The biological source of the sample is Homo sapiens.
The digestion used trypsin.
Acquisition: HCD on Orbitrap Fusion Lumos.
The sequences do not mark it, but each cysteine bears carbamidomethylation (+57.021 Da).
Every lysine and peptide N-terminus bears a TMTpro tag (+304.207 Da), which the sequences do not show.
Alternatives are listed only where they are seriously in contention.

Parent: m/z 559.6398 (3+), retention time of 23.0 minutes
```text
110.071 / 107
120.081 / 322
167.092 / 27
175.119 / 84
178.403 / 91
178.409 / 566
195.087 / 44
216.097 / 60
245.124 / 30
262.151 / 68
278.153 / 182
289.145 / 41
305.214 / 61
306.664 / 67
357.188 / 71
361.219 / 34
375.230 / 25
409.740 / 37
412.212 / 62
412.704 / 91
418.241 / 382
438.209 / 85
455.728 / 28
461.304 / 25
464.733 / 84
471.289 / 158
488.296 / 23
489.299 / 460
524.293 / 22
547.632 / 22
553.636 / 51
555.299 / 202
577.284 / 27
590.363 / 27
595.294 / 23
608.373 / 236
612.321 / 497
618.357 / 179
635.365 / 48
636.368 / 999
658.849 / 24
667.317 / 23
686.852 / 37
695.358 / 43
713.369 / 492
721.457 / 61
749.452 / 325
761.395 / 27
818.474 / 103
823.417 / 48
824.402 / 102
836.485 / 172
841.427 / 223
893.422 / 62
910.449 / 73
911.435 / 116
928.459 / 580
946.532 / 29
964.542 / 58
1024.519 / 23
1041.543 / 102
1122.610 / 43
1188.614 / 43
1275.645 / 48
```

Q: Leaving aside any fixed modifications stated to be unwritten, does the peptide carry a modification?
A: The answer is no.

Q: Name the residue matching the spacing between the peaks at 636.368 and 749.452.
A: Between the peaks lies a gap of 113.084, matching leucine or isoleucine (L/I), for which the residue mass is 113.084.

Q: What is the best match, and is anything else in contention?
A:
1. PSFLSQTGHGVSR - high

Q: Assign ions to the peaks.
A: immonium H = 110.071 | immonium F = 120.081 | int. GH-CO = 167.092 | y1 = 175.119 | int. GH = 195.087 | int. SQ = 216.097 | y2-NH3 = 245.124 | y2 = 262.151 | y5++ = 278.153 | intact tag = 305.214 | y6++ = 306.664 | y7++ = 357.188 | y3 = 361.219 | y8-H2O++ = 412.212 | y8-NH3++ = 412.704 | y4 = 418.241 | y9-H2O++ = 455.728 | a2 = 461.304 | y9++ = 464.733 | b2-H2O = 471.289 | b2 = 489.299 | p-H2O+++ = 553.636 | y5 = 555.299 | y6-NH3 = 595.294 | a3 = 608.373 | y6 = 612.321 | b3-H2O = 618.357 | b3 = 636.368 | b10++ = 658.849 | y7-H2O = 695.358 | y7 = 713.369 | a4 = 721.457 | b4 = 749.452 | b5-H2O = 818.474 | y8-H2O = 823.417 | y8-NH3 = 824.402 | b5 = 836.485 | y8 = 841.427 | y9-H2O = 910.449 | y9-NH3 = 911.435 | y9 = 928.459 | b6-H2O = 946.532 | b6 = 964.542 | y10-NH3 = 1024.519 | y10 = 1041.543 | b8 = 1122.610 | y11 = 1188.614 | y12 = 1275.645

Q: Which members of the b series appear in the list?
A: b2, b3, b4, b5, b6, b8 and b10.